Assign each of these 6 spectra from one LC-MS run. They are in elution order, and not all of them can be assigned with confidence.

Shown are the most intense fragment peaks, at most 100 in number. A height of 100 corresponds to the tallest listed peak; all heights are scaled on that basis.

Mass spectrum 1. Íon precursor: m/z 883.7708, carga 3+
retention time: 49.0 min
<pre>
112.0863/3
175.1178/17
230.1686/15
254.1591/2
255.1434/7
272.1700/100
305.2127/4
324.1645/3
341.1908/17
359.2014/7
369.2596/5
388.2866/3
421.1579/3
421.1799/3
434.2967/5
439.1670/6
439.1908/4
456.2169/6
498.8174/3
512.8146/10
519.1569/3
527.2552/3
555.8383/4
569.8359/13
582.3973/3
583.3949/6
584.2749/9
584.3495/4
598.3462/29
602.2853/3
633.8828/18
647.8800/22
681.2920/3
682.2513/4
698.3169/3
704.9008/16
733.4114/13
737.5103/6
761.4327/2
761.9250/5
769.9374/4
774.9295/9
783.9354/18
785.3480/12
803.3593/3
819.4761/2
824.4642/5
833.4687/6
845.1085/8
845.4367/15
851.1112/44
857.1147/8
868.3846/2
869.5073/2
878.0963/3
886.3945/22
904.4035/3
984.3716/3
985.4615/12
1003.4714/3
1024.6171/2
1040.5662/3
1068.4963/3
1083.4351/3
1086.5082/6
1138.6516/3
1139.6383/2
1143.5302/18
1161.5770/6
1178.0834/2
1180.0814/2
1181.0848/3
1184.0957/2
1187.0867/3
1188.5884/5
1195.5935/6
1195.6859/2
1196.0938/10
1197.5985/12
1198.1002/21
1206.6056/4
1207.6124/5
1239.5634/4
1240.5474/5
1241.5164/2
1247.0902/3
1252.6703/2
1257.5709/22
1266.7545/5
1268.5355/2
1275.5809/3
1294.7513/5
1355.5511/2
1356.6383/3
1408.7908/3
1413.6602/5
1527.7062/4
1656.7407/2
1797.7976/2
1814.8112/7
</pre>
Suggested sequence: (+304.21)-K(+304.21)GTENGVNGTVTSNGADS(+79.97)PR
ID confidence: almost certain, 99%
Modifications: a TMTpro tag on the N-terminus, a TMTpro tag on K1 and phosphorylation on S18
Share of listed intensity explained: 67%
Stretches of unproven order: G2-E4, T12-N14, G15-D17
Fragment matches: 175.1178 y1 +R, 272.1700 y2 +P, 439.1670 y3 +S(+79.97), 682.2513 y6 +GAD, 984.3716 y9 +TSN, 1083.4351 y10 +V, 1241.5164 y12 +GT, 1355.5511 y13 +N, 737.5103 b1 +(+304.21)-K(+304.21), 369.2596 b1(2+), 1024.6171 b4 +GTE, 512.8146 b4(2+), 569.8359 b5(2+) +N, 1195.6859 b6 +G, 598.3462 b6(2+), 1294.7513 b7 +V, 647.8800 b7(2+), 1408.7908 b8 +N, 704.9008 b8(2+), 733.4114 b9(2+) +G, 783.9354 b10(2+) +T, 833.4687 b11(2+) +V, 254.1591 y2-H2O, 255.1434 y2-NH3, 341.1908 y3-H3PO4, 421.1579 y3-H2O, 456.2169 y4-H3PO4, 527.2552 y5-H3PO4, 584.2749 y6-H3PO4, 698.3169 y7-H3PO4, 785.3480 y8-H3PO4, 886.3945 y9-H3PO4, 985.4615 y10-H3PO4, 1086.5082 y11-H3PO4, 1143.5302 y12-H3PO4, 1257.5709 y13-H3PO4, 1356.6383 y14-H3PO4, 1413.6602 y15-H3PO4, 1527.7062 y16-H3PO4, 1656.7407 y17-H3PO4, 1814.8112 y19-H3PO4, 774.9295 b10-H2O(2+), 824.4642 b11-H2O(2+), 1266.7545 a7, 851.1112 p-H3PO4(3+), 878.0963 p-NH3(3+), 112.0863 imm(R-NH3), 305.2127 tag ion

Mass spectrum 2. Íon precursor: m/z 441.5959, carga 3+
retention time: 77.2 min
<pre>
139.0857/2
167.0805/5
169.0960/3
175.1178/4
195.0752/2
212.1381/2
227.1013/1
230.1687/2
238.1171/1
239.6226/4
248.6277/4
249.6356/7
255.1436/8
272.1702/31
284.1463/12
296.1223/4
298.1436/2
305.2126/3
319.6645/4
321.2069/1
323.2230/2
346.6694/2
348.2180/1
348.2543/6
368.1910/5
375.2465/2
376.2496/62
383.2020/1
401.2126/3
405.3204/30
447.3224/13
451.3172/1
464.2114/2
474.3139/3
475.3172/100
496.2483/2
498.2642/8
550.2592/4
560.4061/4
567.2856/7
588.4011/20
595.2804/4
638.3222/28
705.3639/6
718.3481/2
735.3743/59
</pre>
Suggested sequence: (+304.21)-AVLPAS(-18.01)PEPR
ID confidence: highly likely, 90%
Modifications: a TMTpro tag on the N-terminus and dehydration on S6
Share of listed intensity explained: 85%
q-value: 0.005
Stretches of unproven order: none
Fragment matches: 175.1178 y1 +R, 272.1702 y2 +P, 401.2126 y3 +E, 498.2642 y4 +P, 249.6356 y4(2+), 567.2856 y5 +S(-18.01), 284.1463 y5(2+), 638.3222 y6 +A, 319.6645 y6(2+), 735.3743 y7 +P, 368.1910 y7(2+), 376.2496 b1 +(+304.21)-A, 475.3172 b2 +V, 588.4011 b3 +L, 255.1436 y2-NH3, 383.2020 y3-H2O, 550.2592 y5-NH3, 718.3481 y7-NH3, 348.2543 a1, 447.3224 a2, 560.4061 a3, 139.0857 internal S(-18.01)P-CO, 167.0805 internal S(-18.01)P, 169.0960 internal PA, 227.1013 internal PE, 238.1171 internal PAS(-18.01), 296.1223 internal S(-18.01)PE, 464.2114 internal PAS(-18.01)PE, 305.2126 tag ion

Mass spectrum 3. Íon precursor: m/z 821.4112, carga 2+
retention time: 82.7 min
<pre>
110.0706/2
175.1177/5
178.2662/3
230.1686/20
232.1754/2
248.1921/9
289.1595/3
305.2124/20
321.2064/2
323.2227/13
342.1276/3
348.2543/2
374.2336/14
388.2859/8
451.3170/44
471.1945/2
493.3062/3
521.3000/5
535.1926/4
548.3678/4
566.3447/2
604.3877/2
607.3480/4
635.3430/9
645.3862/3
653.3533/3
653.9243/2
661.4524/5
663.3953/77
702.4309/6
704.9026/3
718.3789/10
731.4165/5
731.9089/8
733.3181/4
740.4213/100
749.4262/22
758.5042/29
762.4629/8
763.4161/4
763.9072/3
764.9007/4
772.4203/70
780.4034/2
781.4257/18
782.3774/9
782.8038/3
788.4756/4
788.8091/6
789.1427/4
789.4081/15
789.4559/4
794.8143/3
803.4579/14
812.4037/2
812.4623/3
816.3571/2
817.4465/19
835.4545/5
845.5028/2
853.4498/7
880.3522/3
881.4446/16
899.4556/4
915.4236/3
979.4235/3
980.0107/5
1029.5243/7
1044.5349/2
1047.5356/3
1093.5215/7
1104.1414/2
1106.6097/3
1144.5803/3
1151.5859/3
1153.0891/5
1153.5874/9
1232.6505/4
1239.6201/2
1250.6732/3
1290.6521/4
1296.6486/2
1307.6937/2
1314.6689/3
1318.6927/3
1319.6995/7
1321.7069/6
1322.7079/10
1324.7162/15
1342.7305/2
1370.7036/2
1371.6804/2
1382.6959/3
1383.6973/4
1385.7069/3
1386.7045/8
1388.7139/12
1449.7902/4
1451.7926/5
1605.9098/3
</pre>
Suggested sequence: (+304.21)-S(+79.97)FNM(+15.99)VPDK(+304.21)
ID confidence: almost certain, 99%
Modifications: a TMTpro tag on the N-terminus, phosphorylation on S1, oxidation on M4 and a TMTpro tag on K8
Share of listed intensity explained: 37%
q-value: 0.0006
Stretches of unproven order: S1-N3
Fragment matches: 451.3170 y1 +K(+304.21), 566.3447 y2 +D, 663.3953 y3 +P, 762.4629 y4 +V, 733.3181 b3 +(+304.21)-S(+79.97)FN, 880.3522 b4 +M(+15.99), 979.4235 b5 +V, 645.3862 y3-H2O, 845.5028 y5-CH4SO, 1106.6097 y7-CH4SO, 1153.5874 y7-NH3, 521.3000 b2-H3PO4, 635.3430 b3-H3PO4, 782.3774 b4-H3PO4, 816.3571 b4-CH4SO, 881.4446 b5-H3PO4, 915.4236 b5-CH4SO, 1093.5215 b7-H3PO4, 772.4203 p-H3PO4(2+), 789.4081 p-CH4SO(2+), 812.4037 p-H2O(2+), 305.2124 tag ion

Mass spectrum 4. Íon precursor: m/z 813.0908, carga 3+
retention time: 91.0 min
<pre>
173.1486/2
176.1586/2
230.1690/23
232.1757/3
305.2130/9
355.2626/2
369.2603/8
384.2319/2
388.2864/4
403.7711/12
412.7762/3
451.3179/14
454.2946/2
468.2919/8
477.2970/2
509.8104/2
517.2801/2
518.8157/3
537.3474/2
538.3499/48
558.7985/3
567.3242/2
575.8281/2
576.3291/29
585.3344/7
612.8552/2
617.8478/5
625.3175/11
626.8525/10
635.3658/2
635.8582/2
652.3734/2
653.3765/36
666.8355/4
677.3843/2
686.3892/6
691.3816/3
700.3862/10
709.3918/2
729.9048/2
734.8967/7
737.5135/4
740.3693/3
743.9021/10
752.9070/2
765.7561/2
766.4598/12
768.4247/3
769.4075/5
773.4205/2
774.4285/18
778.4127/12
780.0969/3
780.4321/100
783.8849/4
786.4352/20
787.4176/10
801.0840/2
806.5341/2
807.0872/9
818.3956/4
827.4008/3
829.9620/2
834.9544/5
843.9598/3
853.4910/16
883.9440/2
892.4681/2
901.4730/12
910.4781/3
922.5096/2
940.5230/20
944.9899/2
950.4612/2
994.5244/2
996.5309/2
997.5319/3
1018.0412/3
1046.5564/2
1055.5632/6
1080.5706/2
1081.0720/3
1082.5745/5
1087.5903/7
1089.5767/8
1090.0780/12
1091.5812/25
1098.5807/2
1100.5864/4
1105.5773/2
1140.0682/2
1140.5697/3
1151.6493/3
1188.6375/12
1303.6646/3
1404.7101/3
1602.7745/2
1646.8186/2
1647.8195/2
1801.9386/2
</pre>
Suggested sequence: (+304.21)-K(+304.21)S(+79.97)ETDTFSSIDSK(+304.21)
ID confidence: almost certain, 98%
Modifications: a TMTpro tag on the N-terminus, a TMTpro tag on K1, phosphorylation on S2 and a TMTpro tag on K13
Share of listed intensity explained: 63%
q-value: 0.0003
Stretches of unproven order: S2-E3
Fragment matches: 451.3179 y1 +K(+304.21), 538.3499 y2 +S, 653.3765 y3 +D, 766.4598 y4 +I, 853.4910 y5 +S, 940.5230 y6 +S, 1087.5903 y7 +F, 1188.6375 y8 +T, 1303.6646 y9 +D, 1404.7101 y10 +T, 737.5135 b1 +(+304.21)-K(+304.21), 369.2603 b1(2+), 517.2801 b3(2+) +S(+79.97)E, 625.3175 b5(2+) +TD, 950.4612 b11(2+), 635.3658 y3-H2O, 922.5096 y6-H2O, 1602.7745 y12-H3PO4, 806.5341 b2-H3PO4, 403.7711 b2-H3PO4(2+), 468.2919 b3-H3PO4(2+), 518.8157 b4-H3PO4(2+), 558.7985 b4-H2O(2+), 1151.6493 b5-H3PO4, 576.3291 b5-H3PO4(2+), 626.8525 b6-H3PO4(2+), 666.8355 b6-H2O(2+), 700.3862 b7-H3PO4(2+), 740.3693 b7-H2O(2+), 743.9021 b8-H3PO4(2+), 783.8849 b8-H2O(2+), 787.4176 b9-H3PO4(2+), 827.4008 b9-H2O(2+), 843.9598 b10-H3PO4(2+), 883.9440 b10-H2O(2+), 1801.9386 b11-H3PO4, 901.4730 b11-H3PO4(2+), 944.9899 b12-H3PO4(2+), 780.4321 p-H3PO4(3+), 807.0872 p-H2O(3+), 305.2130 tag ion

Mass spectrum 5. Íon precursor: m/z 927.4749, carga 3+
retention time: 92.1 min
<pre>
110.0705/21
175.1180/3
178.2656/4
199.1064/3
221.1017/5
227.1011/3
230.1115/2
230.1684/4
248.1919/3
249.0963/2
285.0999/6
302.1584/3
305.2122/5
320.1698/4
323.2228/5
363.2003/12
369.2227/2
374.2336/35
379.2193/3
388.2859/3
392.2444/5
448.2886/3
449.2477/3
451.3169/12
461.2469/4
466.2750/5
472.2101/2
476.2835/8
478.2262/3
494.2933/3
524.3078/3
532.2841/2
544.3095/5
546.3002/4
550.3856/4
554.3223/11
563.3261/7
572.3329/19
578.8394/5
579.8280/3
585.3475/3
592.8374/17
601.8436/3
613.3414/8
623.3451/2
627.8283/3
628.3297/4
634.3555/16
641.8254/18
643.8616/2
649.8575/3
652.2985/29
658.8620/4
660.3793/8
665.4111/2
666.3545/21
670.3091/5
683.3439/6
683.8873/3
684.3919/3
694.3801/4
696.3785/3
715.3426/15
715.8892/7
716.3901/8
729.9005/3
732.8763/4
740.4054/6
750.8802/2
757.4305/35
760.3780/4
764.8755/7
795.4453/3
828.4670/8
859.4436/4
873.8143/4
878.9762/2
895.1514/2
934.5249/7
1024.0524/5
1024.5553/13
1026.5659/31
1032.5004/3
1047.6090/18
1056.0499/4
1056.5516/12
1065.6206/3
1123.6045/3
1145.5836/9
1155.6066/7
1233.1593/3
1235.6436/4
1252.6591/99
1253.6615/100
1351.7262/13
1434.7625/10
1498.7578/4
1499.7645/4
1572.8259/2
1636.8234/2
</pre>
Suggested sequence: (+304.21)-S(+79.97)PTPPPALHM(+15.99)VPEPTAPPPPPPR
ID confidence: almost certain, 98%
Modifications: a TMTpro tag on the N-terminus, phosphorylation on S1 and oxidation on M10
Share of listed intensity explained: 70%
Stretches of unproven order: P2-T3, P4-A7, P14-T15
Fragment matches: 175.1180 y1 +R, 369.2227 y3 +PP, 466.2750 y4 +P, 563.3261 y5 +P, 660.3793 y6 +P, 757.4305 y7 +P, 379.2193 y7(2+), 828.4670 y8 +A, 1026.5659 y10 +PT, 1155.6066 y11 +E, 1252.6591 y12 +P, 1351.7262 y13 +V, 1498.7578 y14 +M(+15.99), 1056.0499 y20(2+), 472.2101 b1 +(+304.21)-S(+79.97), 670.3091 b3 +PT, 1032.5004 b7, 1145.5836 b8 +L, 641.8254 b9(2+) +H, 715.3426 b10(2+) +M(+15.99), 764.8755 b11(2+) +V, 449.2477 y4-NH3, 546.3002 y5-NH3, 740.4054 y7-NH3, 1235.6436 y12-NH3, 1434.7625 y14-CH4SO, 1024.0524 y20-CH4SO(2+), 572.3329 b3-H3PO4, 652.2985 b3-H2O, 934.5249 b7-H3PO4, 1047.6090 b8-H3PO4, 592.8374 b9-H3PO4(2+), 666.3545 b10-H3PO4(2+), 715.8892 b11-H3PO4(2+), 199.1064 internal PT, 227.1011 internal PE, 285.0999 internal HM(+15.99), 363.2003 internal PPPA, 476.2835 internal PPPAL, 613.3414 internal PPPALH, 110.0705 imm(H), 305.2122 tag ion, 716.3901 b11-H3PO4(2+) isotope, 1253.6615 y12 isotope, 1499.7645 y14 isotope

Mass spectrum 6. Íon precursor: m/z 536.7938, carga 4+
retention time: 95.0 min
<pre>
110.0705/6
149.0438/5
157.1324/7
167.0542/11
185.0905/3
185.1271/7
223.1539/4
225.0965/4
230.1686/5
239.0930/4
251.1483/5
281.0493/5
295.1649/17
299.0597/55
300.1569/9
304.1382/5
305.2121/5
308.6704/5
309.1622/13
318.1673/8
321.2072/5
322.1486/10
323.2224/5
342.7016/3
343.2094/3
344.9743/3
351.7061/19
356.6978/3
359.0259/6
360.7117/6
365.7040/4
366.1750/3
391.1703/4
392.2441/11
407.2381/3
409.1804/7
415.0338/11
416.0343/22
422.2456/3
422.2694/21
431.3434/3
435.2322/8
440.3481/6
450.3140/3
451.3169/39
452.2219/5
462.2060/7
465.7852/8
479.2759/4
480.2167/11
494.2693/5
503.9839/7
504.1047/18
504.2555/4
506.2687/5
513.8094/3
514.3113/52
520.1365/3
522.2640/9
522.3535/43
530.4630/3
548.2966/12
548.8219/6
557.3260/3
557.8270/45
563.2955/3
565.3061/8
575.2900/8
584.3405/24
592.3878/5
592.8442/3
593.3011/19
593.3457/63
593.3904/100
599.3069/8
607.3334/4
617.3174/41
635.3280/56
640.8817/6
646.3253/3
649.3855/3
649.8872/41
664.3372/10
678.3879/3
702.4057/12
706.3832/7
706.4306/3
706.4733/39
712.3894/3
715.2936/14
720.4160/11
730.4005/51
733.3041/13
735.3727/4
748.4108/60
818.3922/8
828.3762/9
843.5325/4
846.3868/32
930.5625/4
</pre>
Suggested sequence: (+304.21)-SSS(+79.97)SLLASPSHIAAK(+304.21)
ID confidence: more likely than not, 75%
Not ruled out: (+304.21)-SS(+79.97)SSLLASPSHIAAK(+304.21), less likely, 20%
These differ only in where the modification sits.
Fragment matches (best match): 451.3169 y1 +K(+304.21), 522.3535 y2 +A, 593.3904 y3 +A, 706.4733 y4 +I, 843.5325 y5 +H, 422.2694 y5(2+), 930.5625 y6 +S, 465.7852 y6(2+), 514.3113 y7(2+) +P, 343.2094 y7(3+), 557.8270 y8(2+) +S, 593.3457 y9(2+) +A, 649.8872 y10(2+) +L, 706.4306 y11(2+) +L, 392.2441 b1 +(+304.21)-S, 479.2759 b2 +S, 733.3041 b4 +S(+79.97)S, 846.3868 b5 +L, 548.8219 y8-H2O(2+), 584.3405 y9-H2O(2+), 640.8817 y10-H2O(2+), 548.2966 b3-H3PO4, 635.3280 b4-H3PO4, 715.2936 b4-H2O, 748.4108 b5-H3PO4, 828.3762 b5-H2O, 818.3922 a5, 157.1324 internal LA-CO, 185.0905 internal SP, 185.1271 internal LA, 223.1539 internal HI-CO, 225.0965 internal SH, 251.1483 internal HI, 304.1382 internal PSH-H2O, 322.1486 internal PSH, 409.1804 internal SPSH, 435.2322 internal PSHI, 506.2687 internal PSHIA, 110.0705 imm(H), 305.2121 tag ion

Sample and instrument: Recorded for this sample: fraction: 6. Proteins were proteolysed with trypsin. Fragmentation method: HCD.